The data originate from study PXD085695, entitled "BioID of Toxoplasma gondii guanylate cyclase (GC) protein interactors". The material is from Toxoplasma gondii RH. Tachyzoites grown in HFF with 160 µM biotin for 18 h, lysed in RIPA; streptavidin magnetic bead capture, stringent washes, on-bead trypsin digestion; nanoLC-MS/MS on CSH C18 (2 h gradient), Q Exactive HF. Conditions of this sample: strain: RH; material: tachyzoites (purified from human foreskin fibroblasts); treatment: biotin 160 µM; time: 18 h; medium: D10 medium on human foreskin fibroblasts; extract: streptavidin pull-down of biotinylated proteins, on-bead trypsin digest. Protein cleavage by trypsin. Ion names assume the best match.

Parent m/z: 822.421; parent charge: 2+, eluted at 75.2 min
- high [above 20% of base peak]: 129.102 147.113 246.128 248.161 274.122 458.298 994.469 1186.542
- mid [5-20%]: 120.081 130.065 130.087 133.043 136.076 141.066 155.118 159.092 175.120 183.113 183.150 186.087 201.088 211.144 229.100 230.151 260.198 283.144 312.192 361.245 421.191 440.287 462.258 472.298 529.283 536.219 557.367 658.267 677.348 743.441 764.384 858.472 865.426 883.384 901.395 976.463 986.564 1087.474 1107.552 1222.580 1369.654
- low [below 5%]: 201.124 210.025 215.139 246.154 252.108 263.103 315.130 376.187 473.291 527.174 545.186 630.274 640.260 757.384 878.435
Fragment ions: 129.102 y1-H2O; 130.087 y1-NH3; 147.113 y1; 159.092 W immonium; 183.150 internal-PI-CO; 186.087 b3; 201.088 internal-AE; 211.144 internal-PI; 215.139 internal-IT; 230.151 y2-H2O; 248.161 y2; 312.192 internal-PIT; 315.130 b4; 361.245 y3; 440.287 y4-H2O; 458.298 y4; 527.174 b6-H2O; 545.186 b6; 557.367 y5; 630.274 a7; 640.260 b7-H2O; 658.267 b7; 743.441 y6; 858.472 y7; 883.384 b9-H2O; 901.395 b9; 986.564 y8; 1087.474 b10; 1186.542 b11
Top candidate: GGAEDDLKDWVPITK
Assignment confidence: 0.99
Modifications: none
Formula: C73H114N18O25
Calculated mass: 1642.8203 Da
Explained intensity: 53%
Bonds covered: 11 of 14
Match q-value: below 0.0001
Source protein: Small ribosomal subunit protein uS5 (BN1205_106930, B9PZF2)
Protein positions: 28-42
Species: Toxoplasma gondii
Observed mass: 1642.827 Da
Stretches of unproven order: G1-A3
Likely interfering peptide: C(+57.02)LFDIETSSQSDLK (2+), giving 260.198 y2; 274.122 b2; 421.191 b3; 462.258 y4; 536.219 b4; 677.348 y6; 764.384 y7; 865.426 y8; 994.469 y9; 1107.552 y10; 1222.580 y11; 1369.654 y12